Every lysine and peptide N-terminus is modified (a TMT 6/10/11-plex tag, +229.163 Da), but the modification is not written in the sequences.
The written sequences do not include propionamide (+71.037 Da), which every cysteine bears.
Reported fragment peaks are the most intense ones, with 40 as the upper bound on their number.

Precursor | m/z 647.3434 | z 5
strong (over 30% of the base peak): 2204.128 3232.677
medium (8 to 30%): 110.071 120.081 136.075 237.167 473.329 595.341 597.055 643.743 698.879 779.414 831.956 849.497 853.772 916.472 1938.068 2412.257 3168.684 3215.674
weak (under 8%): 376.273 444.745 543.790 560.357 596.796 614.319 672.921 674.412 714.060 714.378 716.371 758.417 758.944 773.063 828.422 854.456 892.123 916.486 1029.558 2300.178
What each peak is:
y7: 849.497
y12^2: 831.956
y16^3: 716.371
y17: 2204.128
y18^3: 773.063
b5: 779.414
b6: 916.472
b7: 1029.558
b8^2: 543.790
b11^2: 698.879
y18-17: 2300.178
a3: 473.329
prec-18^5: 643.743
prec: 3232.677
imm(H): 110.071
imm(F): 120.081
imm(Y): 136.075
Top candidate: VATYDHIGPNVCM[Oxidation]GDHKPVFLAFR
Certainty: 90%
Modified residues: oxidation on M13 | Theoretical neutral mass: 3231.6727 Da | Bonds covered: 7 of 23 | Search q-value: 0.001

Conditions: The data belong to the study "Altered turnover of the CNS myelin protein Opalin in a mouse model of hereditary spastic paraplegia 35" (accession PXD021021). The sample was obtained from Mus musculus. Conditions of this sample: material: brain myelin; mixed conditions: wild type and FA2H knockout at 6, 13 and 17 months. Proteolysis was carried out with trypsin. Measured on LTQ Orbitrap Velos. Fragment m/z values are singly charged equivalents where a charge could be assigned, and as recorded otherwise.